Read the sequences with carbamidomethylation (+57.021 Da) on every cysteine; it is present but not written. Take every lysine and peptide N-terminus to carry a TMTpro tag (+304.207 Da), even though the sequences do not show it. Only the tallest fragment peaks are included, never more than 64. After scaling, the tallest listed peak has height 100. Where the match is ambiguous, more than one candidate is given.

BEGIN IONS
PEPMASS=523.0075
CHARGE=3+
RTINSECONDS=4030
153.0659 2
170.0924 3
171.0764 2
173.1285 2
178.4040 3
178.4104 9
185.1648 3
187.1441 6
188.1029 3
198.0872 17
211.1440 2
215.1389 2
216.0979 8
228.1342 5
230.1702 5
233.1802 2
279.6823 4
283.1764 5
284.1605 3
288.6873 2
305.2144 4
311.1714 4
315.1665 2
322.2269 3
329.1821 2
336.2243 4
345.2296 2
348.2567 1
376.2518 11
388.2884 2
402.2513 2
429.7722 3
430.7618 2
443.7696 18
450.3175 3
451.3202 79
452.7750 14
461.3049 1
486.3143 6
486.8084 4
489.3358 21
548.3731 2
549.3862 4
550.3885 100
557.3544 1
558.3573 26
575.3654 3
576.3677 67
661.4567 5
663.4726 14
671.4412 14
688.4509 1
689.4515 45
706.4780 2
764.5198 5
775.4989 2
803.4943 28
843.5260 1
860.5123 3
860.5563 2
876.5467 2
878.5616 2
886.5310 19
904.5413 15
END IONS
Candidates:
1. ALSINTLVK (confidence 99%)
Elemental formula: C59[13C]14H129N13[15N]4O19
Precursor error: +0.3 ppm
Explained intensity: 81%
Backbone bonds with an ion: 8 of 8
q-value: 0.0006
Order taken from the database: none
Identified fragments: int. TL-CO 187.14 | int. NT-CO 188.10 | int. NT-H2O 198.09 | int. TL 215.14 | int. NT 216.10 | int. IN 228.13 | whole tag 305.21 | int. INT-H2O 311.17 | int. SIN 315.17 | int. INT 329.18 | a1 348.26 | b1 376.25 | y1 451.32 | b2 489.34 | a3 548.37 | y2 550.39 | b3-H2O 558.36 | b3 576.37 | a4 661.46 | y3 663.47 | b4-H2O 671.44 | b4 689.45 | y4 764.52 | a5 775.50 | b5 803.49 | y5-H2O 860.56 | a6 876.55 | y5 878.56 | b6-H2O 886.53 | b6 904.54

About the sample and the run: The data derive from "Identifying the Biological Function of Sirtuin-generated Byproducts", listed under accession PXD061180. Source organism: Homo sapiens. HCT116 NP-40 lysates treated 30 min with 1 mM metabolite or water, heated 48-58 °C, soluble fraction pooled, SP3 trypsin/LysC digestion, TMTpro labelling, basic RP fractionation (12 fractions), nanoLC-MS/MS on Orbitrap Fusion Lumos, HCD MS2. Protein digestion was performed with trypsin. Acquired on Orbitrap Fusion Lumos with HCD.